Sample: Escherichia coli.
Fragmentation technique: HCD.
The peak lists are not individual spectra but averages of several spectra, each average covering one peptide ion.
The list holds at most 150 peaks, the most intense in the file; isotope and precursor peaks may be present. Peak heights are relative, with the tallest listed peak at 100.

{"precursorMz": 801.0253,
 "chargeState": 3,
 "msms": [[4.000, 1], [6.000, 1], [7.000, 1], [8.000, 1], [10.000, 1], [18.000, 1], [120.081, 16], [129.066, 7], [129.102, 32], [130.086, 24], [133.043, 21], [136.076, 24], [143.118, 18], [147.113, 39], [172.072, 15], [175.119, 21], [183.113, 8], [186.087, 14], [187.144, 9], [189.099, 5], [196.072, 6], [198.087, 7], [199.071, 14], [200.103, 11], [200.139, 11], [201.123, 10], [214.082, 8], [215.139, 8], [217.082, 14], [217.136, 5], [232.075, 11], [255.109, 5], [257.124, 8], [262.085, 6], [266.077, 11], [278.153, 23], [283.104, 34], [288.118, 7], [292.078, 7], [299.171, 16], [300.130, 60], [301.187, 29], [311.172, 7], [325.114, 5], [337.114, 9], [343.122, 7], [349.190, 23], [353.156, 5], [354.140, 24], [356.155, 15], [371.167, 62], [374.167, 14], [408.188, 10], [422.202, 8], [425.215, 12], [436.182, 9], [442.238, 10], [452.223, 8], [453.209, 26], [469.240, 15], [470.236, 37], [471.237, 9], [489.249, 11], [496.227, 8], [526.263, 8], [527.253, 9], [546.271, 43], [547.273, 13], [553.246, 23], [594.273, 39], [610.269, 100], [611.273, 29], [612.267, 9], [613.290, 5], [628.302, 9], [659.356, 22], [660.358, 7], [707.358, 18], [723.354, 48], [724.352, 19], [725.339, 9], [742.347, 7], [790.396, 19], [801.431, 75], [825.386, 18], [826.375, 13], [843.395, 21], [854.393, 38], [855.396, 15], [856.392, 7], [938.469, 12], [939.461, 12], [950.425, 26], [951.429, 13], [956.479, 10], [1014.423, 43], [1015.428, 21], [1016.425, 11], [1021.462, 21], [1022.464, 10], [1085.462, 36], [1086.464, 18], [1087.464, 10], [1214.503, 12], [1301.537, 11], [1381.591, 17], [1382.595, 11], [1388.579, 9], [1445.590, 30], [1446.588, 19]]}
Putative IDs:
1) NGQAVGTNTIGSSEAC[Carbamidomethyl]MLGGM[Oxidation]AMK: firm, 98%
Calculated monoisotopic mass: 2400.0542 Da
Matched intensity: 76%
Cleavages seen: 22 of 23
Peak labels:
m/z 610.269: y6+
m/z 371.167: b4+
m/z 300.130: b3+
m/z 723.354: y7+
m/z 546.271: y6-CH4SO+
m/z 1014.423: y9+
m/z 147.113: y1+
m/z 854.393: y8+
m/z 470.236: b5+
m/z 1085.462: y10+
m/z 283.104: b3-NH3+
m/z 129.102: y1-H2O+
m/z 1445.590: y14+
m/z 611.273: y6+ isotope
m/z 950.425: y9-CH4SO+
m/z 453.209: b5-NH3+
m/z 354.140: b4-NH3+
m/z 130.086: y1-NH3+
m/z 553.246: y5+
m/z 349.190: y3+
m/z 278.153: y2+
m/z 659.356: y7-CH4SO+
m/z 843.395: b9+
m/z 1015.428: y9+ isotope
m/z 133.043: immonium C(cam)
m/z 1021.462: y10-CH4SO+
m/z 1446.588: y14+ isotope
m/z 724.352: y7+ isotope
m/z 790.396: y8-CH4SO+
m/z 1086.464: y10+ isotope
m/z 825.386: b9-H2O+
m/z 1381.591: y14-CH4SO+
m/z 299.171: QAV internal
m/z 855.396: y8+ isotope
m/z 172.072: b2+
m/z 199.071: SE-H2O internal
m/z 374.167: GTNT internal
m/z 186.087: GQ internal
m/z 217.082: SE internal
m/z 547.273: y6-CH4SO+ isotope
m/z 826.375: b9-NH3+
m/z 951.429: y9-CH4SO+ isotope
m/z 1214.503: y11+
m/z 939.461: b10-NH3+
m/z 938.469: b10-H2O+
m/z 1382.595: y14-CH4SO+ isotope
m/z 200.103: QA internal
m/z 232.075: AC[Carbamidomethyl] internal
m/z 489.249: y5-CH4SO+
m/z 1301.537: y12+
m/z 1016.425: y9+ 2nd isotope
m/z 442.238: a5+
m/z 1087.464: y10+ 2nd isotope
m/z 956.479: b10+
m/z 1022.464: y10-CH4SO+ isotope
m/z 471.237: b5+ isotope
m/z 187.144: TI-CO internal
m/z 1388.579: y13+
m/z 612.267: y6+ 2nd isotope
m/z 628.302: b7+
m/z 527.253: b6+
m/z 257.124: GQA internal
m/z 215.139: TI internal
m/z 496.227: y4+
m/z 452.223: b5-H2O+
m/z 856.392: y8+ 2nd isotope
m/z 742.347: b8+
m/z 660.358: y7-CH4SO+ isotope
m/z 288.118: SEA internal
m/z 292.078: C[Carbamidomethyl]M internal
m/z 262.085: GGM[Oxidation] internal
m/z 353.156: b4-H2O+